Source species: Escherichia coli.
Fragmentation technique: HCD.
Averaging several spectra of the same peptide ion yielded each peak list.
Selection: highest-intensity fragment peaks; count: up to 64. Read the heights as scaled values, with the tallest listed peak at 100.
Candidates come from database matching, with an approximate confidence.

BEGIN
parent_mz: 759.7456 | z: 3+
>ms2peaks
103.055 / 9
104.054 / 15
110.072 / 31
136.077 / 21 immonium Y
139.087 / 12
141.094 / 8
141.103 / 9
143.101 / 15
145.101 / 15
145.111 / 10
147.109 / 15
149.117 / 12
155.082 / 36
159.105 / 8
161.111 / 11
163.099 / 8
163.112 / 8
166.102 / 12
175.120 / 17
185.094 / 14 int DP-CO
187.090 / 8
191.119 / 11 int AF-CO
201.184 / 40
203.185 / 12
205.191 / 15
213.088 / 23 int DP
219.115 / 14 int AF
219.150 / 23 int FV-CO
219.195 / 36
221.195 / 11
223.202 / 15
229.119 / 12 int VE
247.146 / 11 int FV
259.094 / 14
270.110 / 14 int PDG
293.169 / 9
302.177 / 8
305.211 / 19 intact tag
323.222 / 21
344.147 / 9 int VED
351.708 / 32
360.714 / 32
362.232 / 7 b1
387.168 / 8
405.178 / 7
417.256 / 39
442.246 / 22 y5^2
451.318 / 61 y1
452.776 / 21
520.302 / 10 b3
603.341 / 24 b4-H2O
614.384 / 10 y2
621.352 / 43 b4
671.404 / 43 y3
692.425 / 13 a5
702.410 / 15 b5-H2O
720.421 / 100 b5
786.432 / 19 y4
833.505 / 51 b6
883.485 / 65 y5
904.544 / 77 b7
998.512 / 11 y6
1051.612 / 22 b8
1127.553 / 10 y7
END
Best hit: (itraq8)-GGTTVIAFVEDPDGYK(itraq8) [0.99]
Theoretical neutral mass: 2276.2150 Da
Explained intensity: 57%
Species: Escherichia coli
Order not fixed by the main ion series: G2-T3